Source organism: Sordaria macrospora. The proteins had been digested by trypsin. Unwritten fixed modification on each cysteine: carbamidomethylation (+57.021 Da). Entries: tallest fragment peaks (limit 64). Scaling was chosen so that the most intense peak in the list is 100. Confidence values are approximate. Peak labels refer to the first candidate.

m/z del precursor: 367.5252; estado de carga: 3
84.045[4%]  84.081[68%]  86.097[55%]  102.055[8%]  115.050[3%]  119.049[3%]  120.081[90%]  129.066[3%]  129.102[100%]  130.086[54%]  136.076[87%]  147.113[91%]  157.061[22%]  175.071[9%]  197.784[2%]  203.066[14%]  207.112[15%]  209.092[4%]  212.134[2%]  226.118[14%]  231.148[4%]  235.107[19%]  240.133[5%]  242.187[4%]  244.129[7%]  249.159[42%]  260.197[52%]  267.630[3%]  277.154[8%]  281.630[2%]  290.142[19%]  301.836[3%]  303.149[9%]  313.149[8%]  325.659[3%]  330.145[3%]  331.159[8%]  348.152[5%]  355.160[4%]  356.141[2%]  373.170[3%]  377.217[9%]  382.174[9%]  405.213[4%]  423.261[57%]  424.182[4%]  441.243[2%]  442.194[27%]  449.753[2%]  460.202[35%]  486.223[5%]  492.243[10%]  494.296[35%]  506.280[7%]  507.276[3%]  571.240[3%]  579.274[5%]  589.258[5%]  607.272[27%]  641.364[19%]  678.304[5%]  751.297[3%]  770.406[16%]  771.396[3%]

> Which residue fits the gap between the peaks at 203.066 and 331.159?
A residue mass of 128.095, that of lysine (K), matches the observed gap of 128.093.

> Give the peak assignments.
y1	147.113
y2	260.197
y3	423.261
y3^2	212.134
y4	494.296
y5	641.364
y6	770.406
y7^2	449.753
b2	203.066
b3	331.159
b4	460.202
b5	607.272
b6	678.304
y1-H2O	129.102
y1-NH3	130.086
y2-H2O	242.187
y7-NH3^2	441.243
b3-H2O	313.149
b4-H2O	442.194
b5-H2O	589.258
a2	175.071
a5	579.274
int AY-CO	207.112
int AY	235.107
int DK	244.129
int YI-CO	249.159
int YI	277.154
int EFA-H2O	330.145
int EFA	348.152
int DKE-H2O	355.160
int DKE	373.170
int FAY	382.174
int KEF	405.213
imm E-H2O	84.045
imm K-NH3	84.081
imm L/I	86.097
imm E	102.055
imm F	120.081
imm Y	136.076

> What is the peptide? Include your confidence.
SDKEFAYIK [99%]

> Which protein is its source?
Calcium-transporting ATPase (SMACR_04567, A0A8S8ZYV1), residues 554 to 562.

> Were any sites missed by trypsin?
Total missed: 1 (after K3).

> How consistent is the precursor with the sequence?
The calculated m/z is 367.5256, so the error is -1.1 ppm.